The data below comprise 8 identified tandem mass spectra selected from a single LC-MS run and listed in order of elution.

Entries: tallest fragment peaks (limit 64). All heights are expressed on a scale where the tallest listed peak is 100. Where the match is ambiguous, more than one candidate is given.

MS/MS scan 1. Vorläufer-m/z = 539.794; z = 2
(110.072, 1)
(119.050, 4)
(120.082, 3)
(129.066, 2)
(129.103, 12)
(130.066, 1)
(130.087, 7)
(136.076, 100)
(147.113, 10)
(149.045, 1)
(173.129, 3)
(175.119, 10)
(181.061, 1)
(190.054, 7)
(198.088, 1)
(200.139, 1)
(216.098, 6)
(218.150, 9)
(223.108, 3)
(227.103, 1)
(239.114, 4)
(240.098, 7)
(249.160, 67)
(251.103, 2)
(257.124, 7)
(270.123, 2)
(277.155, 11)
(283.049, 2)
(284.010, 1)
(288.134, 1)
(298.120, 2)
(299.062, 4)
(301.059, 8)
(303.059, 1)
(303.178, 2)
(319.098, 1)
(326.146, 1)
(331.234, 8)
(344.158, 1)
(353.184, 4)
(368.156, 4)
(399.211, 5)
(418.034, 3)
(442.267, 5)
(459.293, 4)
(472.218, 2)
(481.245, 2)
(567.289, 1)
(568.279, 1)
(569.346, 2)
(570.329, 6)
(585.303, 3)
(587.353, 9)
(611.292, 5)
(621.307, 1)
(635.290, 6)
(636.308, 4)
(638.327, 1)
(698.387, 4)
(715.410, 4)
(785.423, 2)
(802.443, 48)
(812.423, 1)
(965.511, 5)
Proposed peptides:
#1 LYSQQQLAK, 0.90
Fragment matches:
| m/z | ion |
|---|---|
| 129.10 | y1-H2O |
| 130.09 | y1-NH3 |
| 136.08 | imm. Y |
| 147.11 | y1 |
| 198.09 | SQ-H2O internal |
| 200.14 | y2-H2O |
| 216.10 | SQ internal |
| 218.15 | y2 |
| 223.11 | YS-CO internal |
| 249.16 | a2 |
| 251.10 | YS internal |
| 257.12 | QQ internal |
| 277.16 | b2 |
| 326.15 | SQQ-H2O internal |
| 331.23 | y3 |
| 344.16 | SQQ internal |
| 442.27 | y4-NH3 |
| 459.29 | y4 |
| 472.22 | SQQQ internal |
| 570.33 | y5-NH3 |
| 587.35 | y5 |
| 698.39 | y6-NH3 |
| 715.41 | y6 |
| 785.42 | y7-NH3 |
| 802.44 | y7 |
| 965.51 | y8 |

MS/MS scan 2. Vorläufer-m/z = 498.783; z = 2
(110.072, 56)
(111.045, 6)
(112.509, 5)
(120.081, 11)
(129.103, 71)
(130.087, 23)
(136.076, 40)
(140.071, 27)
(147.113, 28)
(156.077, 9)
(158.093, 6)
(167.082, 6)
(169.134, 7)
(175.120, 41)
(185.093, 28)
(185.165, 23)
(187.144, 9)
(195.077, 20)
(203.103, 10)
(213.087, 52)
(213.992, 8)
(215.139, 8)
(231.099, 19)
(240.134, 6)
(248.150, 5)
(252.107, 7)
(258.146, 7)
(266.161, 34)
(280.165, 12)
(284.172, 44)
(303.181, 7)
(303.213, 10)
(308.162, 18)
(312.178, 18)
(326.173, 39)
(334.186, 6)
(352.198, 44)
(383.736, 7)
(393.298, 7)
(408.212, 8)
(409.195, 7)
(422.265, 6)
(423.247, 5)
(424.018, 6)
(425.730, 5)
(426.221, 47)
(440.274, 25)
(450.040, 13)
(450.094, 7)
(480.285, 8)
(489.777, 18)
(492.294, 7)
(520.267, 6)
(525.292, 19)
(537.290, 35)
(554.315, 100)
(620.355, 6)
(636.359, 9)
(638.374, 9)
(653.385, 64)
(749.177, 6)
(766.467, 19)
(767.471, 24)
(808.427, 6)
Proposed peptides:
#1 ETLVNHRK, 0.99
Fragment matches:
| m/z | ion |
|---|---|
| 110.07 | imm. H |
| 129.10 | y1-H2O |
| 130.09 | y1-NH3 |
| 147.11 | y1 |
| 187.14 | TL-CO internal |
| 203.10 | a2 |
| 213.09 | b2-H2O |
| 215.14 | TL internal |
| 231.10 | b2 |
| 252.11 | NH internal |
| 303.21 | y2 |
| 326.17 | b3-H2O |
| 383.74 | y6²⁺ |
| 408.21 | NHR internal |
| 422.27 | y3-H2O |
| 423.25 | y3-NH3 |
| 425.73 | b7²⁺ |
| 440.27 | y3 |
| 489.78 | precursor-H2O²⁺ |
| 537.29 | y4-NH3 |
| 554.32 | y4 |
| 636.36 | y5-NH3 |
| 653.39 | y5 |
| 766.47 | y6 |

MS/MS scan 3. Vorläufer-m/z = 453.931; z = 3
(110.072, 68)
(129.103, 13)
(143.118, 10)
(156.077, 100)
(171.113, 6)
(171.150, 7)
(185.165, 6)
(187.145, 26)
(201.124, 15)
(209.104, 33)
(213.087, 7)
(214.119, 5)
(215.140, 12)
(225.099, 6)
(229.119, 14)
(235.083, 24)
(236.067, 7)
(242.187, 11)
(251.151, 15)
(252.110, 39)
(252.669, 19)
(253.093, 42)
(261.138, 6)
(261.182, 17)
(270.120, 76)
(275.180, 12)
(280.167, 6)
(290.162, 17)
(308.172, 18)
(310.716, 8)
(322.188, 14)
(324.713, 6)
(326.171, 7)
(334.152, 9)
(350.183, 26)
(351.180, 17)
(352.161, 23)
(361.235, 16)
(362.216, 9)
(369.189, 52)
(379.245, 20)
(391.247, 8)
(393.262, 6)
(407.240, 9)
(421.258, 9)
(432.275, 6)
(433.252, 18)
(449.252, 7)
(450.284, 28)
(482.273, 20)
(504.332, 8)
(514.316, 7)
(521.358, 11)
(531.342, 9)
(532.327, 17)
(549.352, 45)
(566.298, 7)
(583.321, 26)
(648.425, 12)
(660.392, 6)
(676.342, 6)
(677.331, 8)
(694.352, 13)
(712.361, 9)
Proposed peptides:
#1 KLHAVVETLVNH, 0.99
Fragment matches:
| m/z | ion |
|---|---|
| 110.07 | imm. H |
| 143.12 | AV-CO internal |
| 156.08 | y1 |
| 171.11 | AV internal |
| 187.15 | TL-CO internal |
| 201.12 | VE-CO internal |
| 209.10 | HA internal |
| 214.12 | VN internal |
| 215.14 | TL internal |
| 229.12 | VE internal |
| 242.19 | b2 |
| 251.15 | LH internal |
| 252.11 | y2-H2O |
| 253.09 | y2-NH3 |
| 270.12 | y2 |
| 275.18 | b5²⁺ |
| 308.17 | HAV internal |
| 322.19 | LHA internal |
| 324.71 | b6²⁺ |
| 351.18 | y3-H2O |
| 352.16 | y3-NH3 |
| 361.24 | b3-H2O |
| 362.22 | b3-NH3 |
| 369.19 | y3 |
| 379.25 | b3 |
| 407.24 | HAVV internal |
| 421.26 | LHAV internal |
| 432.28 | b4-H2O |
| 433.25 | b4-NH3 |
| 450.28 | b4 |
| 482.27 | y4 |
| 521.36 | a5 |
| 531.34 | b5-H2O |
| 532.33 | b5-NH3 |
| 549.35 | b5 |
| 566.30 | y5-NH3 |
| 583.32 | y5 |
| 648.43 | b6 |
| 694.35 | y6-H2O |
| 712.36 | y6 |

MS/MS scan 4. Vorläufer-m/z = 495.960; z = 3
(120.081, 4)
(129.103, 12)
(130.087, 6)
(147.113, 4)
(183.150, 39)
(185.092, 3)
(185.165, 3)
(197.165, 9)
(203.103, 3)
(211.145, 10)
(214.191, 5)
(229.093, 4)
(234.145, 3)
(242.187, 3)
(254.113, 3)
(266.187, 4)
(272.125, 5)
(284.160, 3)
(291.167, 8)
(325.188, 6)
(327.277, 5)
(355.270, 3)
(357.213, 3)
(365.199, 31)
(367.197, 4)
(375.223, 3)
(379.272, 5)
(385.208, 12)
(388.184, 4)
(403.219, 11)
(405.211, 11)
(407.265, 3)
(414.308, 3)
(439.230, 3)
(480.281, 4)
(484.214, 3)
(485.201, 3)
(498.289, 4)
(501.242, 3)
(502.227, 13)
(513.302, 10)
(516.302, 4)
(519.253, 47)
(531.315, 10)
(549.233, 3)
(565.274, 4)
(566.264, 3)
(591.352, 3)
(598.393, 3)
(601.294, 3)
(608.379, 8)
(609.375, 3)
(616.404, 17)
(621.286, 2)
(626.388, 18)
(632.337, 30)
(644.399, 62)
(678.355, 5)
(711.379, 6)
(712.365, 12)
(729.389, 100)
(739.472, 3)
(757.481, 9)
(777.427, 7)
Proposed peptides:
#1 KITTSLLPINNGSK, 0.99
Fragment matches:
| m/z | ion |
|---|---|
| 129.10 | y1-H2O |
| 130.09 | y1-NH3 |
| 147.11 | y1 |
| 183.15 | LP-CO internal |
| 185.09 | TT-H2O internal |
| 203.10 | TT internal |
| 211.15 | LP internal |
| 214.19 | a2 |
| 229.09 | NN internal |
| 234.15 | y2 |
| 242.19 | b2 |
| 291.17 | y3 |
| 325.19 | PIN internal |
| 365.20 | y7²⁺ |
| 388.18 | y4-NH3 |
| 403.22 | ITTS internal |
| 405.21 | y4 |
| 439.23 | PINN internal |
| 501.24 | y5-H2O |
| 502.23 | y5-NH3 |
| 513.30 | b5-H2O |
| 519.25 | y5 |
| 531.32 | b5 |
| 616.40 | a6 |
| 626.39 | b6-H2O |
| 632.34 | y6 |
| 644.40 | b6 |
| 711.38 | y7-H2O |
| 712.37 | y7-NH3 |
| 729.39 | y7 |
| 739.47 | b7-H2O |
| 757.48 | b7 |

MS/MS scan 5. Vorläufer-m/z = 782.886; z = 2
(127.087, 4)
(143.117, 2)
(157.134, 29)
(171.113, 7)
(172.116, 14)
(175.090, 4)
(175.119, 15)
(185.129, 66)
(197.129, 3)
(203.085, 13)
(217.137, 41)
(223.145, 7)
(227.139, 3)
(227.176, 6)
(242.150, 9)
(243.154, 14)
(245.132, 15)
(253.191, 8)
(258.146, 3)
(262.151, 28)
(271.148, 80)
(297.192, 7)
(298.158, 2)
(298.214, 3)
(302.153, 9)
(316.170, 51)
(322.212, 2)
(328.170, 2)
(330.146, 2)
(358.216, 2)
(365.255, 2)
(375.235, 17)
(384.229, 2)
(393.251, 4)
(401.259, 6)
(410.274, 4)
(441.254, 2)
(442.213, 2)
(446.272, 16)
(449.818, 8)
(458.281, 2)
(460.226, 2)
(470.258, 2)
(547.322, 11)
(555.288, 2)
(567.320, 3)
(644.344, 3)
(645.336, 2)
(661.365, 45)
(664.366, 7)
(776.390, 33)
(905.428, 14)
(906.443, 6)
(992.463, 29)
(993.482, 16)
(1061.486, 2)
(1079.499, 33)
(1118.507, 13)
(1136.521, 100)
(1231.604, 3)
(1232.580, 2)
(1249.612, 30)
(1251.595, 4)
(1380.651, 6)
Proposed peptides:
#1 LAMLGSSEDNTALSR, 0.99
Fragment matches:
| m/z | ion |
|---|---|
| 143.12 | LG-CO internal |
| 157.13 | a2 |
| 171.11 | LG internal |
| 175.09 | AM-CO internal |
| 175.12 | y1 |
| 185.13 | b2 |
| 203.09 | AM internal |
| 217.14 | ML-CO internal |
| 245.13 | ML internal |
| 258.15 | LGS internal |
| 262.15 | y2 |
| 298.16 | b3-H2O |
| 302.15 | MLG internal |
| 316.17 | b3 |
| 375.24 | y3 |
| 446.27 | y4 |
| 547.32 | y5 |
| 661.37 | y6 |
| 776.39 | y7 |
| 905.43 | y8 |
| 992.46 | y9 |
| 1061.49 | y10-H2O |
| 1079.50 | y10 |
| 1118.51 | y11-H2O |
| 1136.52 | y11 |
| 1231.60 | y12-H2O |
| 1232.58 | y12-NH3 |
| 1249.61 | y12 |
| 1380.65 | y13 |

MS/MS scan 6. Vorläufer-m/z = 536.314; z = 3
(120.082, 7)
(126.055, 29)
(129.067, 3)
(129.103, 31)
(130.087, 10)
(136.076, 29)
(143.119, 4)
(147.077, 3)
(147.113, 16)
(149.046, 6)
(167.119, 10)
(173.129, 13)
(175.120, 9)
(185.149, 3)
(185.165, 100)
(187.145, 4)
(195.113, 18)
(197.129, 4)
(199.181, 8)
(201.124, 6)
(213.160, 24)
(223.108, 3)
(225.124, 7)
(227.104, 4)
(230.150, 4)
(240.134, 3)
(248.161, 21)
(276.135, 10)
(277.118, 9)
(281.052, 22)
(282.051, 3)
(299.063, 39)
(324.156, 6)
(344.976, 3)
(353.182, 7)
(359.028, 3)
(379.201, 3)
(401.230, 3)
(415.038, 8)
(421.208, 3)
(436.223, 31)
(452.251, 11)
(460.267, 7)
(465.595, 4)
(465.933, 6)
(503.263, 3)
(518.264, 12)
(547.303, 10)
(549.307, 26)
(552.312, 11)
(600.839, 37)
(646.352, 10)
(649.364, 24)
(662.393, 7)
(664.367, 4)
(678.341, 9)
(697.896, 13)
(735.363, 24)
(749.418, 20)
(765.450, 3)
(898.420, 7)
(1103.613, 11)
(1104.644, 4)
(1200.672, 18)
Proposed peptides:
#1 IVPPPPEKSLIGMTK, 0.99
Fragment matches:
| m/z | ion |
|---|---|
| 129.10 | y1-H2O |
| 130.09 | y1-NH3 |
| 147.11 | y1 |
| 167.12 | PP-CO internal |
| 173.13 | SL-CO internal |
| 185.17 | a2 |
| 195.11 | PP internal |
| 197.13 | VP internal |
| 201.12 | SL internal |
| 213.16 | b2 |
| 227.10 | PE internal |
| 230.15 | y2-H2O |
| 248.16 | y2 |
| 324.16 | PPE internal |
| 379.20 | y3 |
| 421.21 | PPPE internal |
| 436.22 | y4 |
| 452.25 | PPEK internal |
| 465.60 | y13³⁺ |
| 465.93 | y13³⁺ M+1 |
| 518.26 | PPPPE internal |
| 549.31 | y5 |
| 552.31 | y10²⁺ |
| 600.84 | y11²⁺ |
| 649.36 | y12²⁺ |
| 662.39 | y6 |
| 697.90 | y13²⁺ |
| 749.42 | y7 |
| 1103.61 | y10 |
| 1200.67 | y11 |

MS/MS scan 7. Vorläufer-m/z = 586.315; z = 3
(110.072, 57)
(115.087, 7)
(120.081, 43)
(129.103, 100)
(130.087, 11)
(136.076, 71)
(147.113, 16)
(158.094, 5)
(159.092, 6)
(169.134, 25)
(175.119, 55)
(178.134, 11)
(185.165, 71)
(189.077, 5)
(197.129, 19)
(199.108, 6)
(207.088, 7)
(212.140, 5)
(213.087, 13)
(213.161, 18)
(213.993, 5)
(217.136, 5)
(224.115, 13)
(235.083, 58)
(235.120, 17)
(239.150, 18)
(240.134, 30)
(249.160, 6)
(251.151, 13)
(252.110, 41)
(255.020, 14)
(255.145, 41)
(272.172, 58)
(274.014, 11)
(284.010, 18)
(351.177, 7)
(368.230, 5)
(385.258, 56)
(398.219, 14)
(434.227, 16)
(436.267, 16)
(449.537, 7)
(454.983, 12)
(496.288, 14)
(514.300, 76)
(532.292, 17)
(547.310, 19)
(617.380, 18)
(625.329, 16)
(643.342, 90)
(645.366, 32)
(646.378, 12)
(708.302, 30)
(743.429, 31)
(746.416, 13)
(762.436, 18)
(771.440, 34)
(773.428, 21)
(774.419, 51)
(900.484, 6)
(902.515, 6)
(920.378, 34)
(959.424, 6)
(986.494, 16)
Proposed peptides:
#1 PDVREFLEKEELPR, 0.99
Fragment matches:
| m/z | ion |
|---|---|
| 120.08 | imm. F |
| 158.09 | y1-NH3 |
| 175.12 | y1 |
| 213.09 | b2 |
| 255.15 | y2-NH3 |
| 272.17 | y2 |
| 368.23 | y3-NH3 |
| 385.26 | y3 |
| 496.29 | y4-H2O |
| 514.30 | y4 |
| 532.29 | VREF internal |
| 625.33 | y5-H2O |
| 643.34 | y5 |
| 771.44 | y6 |
| 900.48 | y7 |
| 986.49 | b8 |

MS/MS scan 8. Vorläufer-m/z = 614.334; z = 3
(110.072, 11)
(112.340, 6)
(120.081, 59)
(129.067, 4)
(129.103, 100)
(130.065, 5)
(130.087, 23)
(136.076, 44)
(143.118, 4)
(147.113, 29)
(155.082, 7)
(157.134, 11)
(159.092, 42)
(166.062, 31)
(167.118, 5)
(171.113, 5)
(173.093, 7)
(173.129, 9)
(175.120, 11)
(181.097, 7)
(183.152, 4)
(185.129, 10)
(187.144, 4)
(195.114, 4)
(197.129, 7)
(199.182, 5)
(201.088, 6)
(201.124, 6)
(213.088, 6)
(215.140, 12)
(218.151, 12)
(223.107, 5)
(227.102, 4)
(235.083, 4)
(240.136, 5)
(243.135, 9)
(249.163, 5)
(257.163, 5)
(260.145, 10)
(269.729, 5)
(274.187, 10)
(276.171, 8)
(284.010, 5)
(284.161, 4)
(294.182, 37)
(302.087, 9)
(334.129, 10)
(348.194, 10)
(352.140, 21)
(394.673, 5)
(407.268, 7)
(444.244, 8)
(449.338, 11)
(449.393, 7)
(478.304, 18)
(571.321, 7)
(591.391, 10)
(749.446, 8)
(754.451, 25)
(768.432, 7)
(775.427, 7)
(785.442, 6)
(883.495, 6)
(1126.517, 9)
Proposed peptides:
#1 KMKQELEAEYLAIFK, 0.99
Fragment matches:
| m/z | ion |
|---|---|
| 120.08 | imm. F |
| 129.10 | y1-H2O |
| 130.09 | y1-NH3 |
| 136.08 | imm. Y |
| 147.11 | y1 |
| 260.15 | b2 |
| 276.17 | y2-H2O |
| 294.18 | y2 |
| 348.19 | YLA internal |
| 407.27 | y3 |
| 444.24 | b7²⁺ |
| 478.30 | y4 |
| 591.39 | y5 |
| 754.45 | y6 |
| 883.50 | y7 |

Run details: The sample analysed here came from Homo sapiens. Fragmented using HCD.